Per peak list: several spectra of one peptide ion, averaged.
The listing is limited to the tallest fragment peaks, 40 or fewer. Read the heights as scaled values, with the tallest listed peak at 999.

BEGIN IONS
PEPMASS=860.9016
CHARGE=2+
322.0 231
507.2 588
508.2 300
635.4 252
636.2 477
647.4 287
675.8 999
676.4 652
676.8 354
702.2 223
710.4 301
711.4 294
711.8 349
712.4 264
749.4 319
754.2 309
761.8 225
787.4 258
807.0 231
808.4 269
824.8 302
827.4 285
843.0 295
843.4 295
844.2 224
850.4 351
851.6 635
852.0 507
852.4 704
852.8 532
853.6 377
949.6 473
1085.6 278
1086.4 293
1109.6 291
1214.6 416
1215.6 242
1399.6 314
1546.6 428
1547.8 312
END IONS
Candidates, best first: {"Q(-17.03)STAGPSC(+57.02)SLLENAFR": 0.99}
Modifications: cyclisation to pyroglutamate on Q1 and carbamidomethylation on C8; Formula: C72H113N21O26S; Theoretical neutral mass: 1719.7886 Da; Share of listed intensity explained: 47%; Bonds covered: 11 of 15; Residues whose order the peaks leave open: Q1-S2, P6-S7, S9-L10, N13-A14
Peaks accounted for:
mz,ion
322.0,y2
507.2,y4
636.2,y5
647.4,y11++
675.8,y12++
711.8,y13++
749.4,y6
754.2,b8-H2O
761.8,y14++
851.6,precursor-H2O++
949.6,y8
1085.6,b11
1109.6,y9
1214.6,b12
1215.6,b12 M+1
1399.6,b14
1546.6,b15

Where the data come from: The biological material was derived from Danio rerio. The experiment used CID for fragmentation. Fragment m/z values are accurate only to about 0.5.